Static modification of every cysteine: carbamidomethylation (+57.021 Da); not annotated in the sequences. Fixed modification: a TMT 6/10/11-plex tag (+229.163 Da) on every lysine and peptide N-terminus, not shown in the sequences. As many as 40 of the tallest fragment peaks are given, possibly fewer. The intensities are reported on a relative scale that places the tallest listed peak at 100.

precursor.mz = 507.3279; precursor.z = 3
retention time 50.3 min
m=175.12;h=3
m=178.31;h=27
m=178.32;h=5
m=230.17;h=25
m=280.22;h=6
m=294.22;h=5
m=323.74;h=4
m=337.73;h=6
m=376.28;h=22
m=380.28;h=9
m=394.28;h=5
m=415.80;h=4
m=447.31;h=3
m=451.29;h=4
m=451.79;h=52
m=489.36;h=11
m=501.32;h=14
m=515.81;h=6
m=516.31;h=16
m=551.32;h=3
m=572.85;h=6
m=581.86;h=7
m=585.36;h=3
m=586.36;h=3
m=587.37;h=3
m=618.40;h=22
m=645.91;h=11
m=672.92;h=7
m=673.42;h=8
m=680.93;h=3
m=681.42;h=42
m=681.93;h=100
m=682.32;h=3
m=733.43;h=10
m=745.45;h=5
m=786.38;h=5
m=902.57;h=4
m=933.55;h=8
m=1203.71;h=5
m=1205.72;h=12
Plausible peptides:
  KSLDELK	near certain
Calculated mass: 1518.9590 Da
Matched intensity: 41%
Precursor neutral mass: 1518.962 Da
Ion assignments: tag ion at 230.17 | b1^2 at 294.22 | b2^2 at 337.73 | y1 at 376.28 | b3^2 at 394.28 | b4^2 at 451.79 | y2 at 489.36 | parent-18^3 at 501.32 | b5^2 at 516.31 | b6^2 at 572.85 | y3 at 618.40 | y4 at 733.43 | b4 at 902.57 | y6 at 933.55

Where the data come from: This sample is of Arabidopsis thaliana origin. Conditions of this sample: strain: Col-4; material: seedlings; genotype: wild type; medium: half-strength Murashige and Skoog, 1% sucrose, agar; fraction: 5. The digestion used trypsin. Acquisition details: instrument Orbitrap Fusion Lumos, fragmentation HCD.